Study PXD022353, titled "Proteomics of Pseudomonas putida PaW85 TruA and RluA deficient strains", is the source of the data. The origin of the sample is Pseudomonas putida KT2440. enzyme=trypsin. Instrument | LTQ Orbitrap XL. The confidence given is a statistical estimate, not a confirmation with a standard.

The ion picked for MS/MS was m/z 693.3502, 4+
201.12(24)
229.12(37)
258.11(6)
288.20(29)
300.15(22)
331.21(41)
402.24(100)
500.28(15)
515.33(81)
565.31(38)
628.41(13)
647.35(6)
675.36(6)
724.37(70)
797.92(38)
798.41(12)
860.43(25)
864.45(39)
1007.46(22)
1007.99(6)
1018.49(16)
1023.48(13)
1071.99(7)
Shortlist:
#1 AIREGFADYYQKPMDLDELLAGVR, probability 0.65
#2 ALREGFADYYQKPMDLDELLAGVR, probability 0.25
Measured neutral mass: 2769.372 Da
Annotation (first sequence):
m/z 331.21: y3
m/z 402.24: y4
m/z 515.33: y5
m/z 628.41: y6
m/z 860.43: b8
m/z 1023.48: b9
m/z 1007.46: b17(2+)
m/z 1071.99: b18(2+)
m/z 201.12: internal DL-CO
m/z 229.12: internal DL